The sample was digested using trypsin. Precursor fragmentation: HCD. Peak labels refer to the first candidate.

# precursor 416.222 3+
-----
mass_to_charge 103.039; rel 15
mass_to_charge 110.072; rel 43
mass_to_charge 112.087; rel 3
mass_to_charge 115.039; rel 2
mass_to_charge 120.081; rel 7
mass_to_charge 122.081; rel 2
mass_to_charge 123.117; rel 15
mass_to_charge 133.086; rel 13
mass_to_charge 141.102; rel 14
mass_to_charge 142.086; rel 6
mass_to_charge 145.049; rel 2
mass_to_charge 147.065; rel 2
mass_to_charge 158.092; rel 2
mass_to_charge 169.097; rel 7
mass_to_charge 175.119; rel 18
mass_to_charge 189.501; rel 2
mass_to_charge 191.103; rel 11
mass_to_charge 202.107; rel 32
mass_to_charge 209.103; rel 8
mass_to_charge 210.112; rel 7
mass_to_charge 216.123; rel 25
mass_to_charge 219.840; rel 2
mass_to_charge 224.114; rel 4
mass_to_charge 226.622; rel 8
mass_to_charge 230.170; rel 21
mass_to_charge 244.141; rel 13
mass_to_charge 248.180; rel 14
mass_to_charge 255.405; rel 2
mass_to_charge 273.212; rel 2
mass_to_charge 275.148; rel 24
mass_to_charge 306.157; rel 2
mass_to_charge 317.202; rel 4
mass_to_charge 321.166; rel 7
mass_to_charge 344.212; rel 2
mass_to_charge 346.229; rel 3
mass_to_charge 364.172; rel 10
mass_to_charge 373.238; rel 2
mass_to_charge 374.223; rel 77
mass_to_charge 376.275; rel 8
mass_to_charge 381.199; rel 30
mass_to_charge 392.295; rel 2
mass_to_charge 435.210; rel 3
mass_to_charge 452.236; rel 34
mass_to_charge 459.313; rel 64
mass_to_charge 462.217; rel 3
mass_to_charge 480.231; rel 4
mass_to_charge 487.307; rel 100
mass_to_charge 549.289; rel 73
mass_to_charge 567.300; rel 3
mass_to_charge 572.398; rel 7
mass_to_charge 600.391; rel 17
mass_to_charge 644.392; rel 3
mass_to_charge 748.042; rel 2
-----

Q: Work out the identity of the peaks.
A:
110.072  imm. H
112.087  imm. R-NH3
141.102  internal PA-CO
158.092  y(1)-NH3
169.097  internal PA
175.119  y(1)
191.103  y(3)-H3PO4++
209.103  internal AH
226.622  y(4)-H3PO4++
230.170  tag ion
244.141  y(2)-H3PO4
275.148  y(5)-H3PO4++
306.157  internal PAH
317.202  b(1)
346.229  a(2)
374.223  b(2)
381.199  y(3)-H3PO4
452.236  y(4)-H3PO4
459.313  a(3)
487.307  b(3)
549.289  y(5)-H3PO4
572.398  a(4)
600.391  b(4)

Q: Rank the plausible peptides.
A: [TMT6plex]-SGLLPAHS[Phospho]R
Confidence: 0.99

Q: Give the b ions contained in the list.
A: b1, b2, b3 and b4.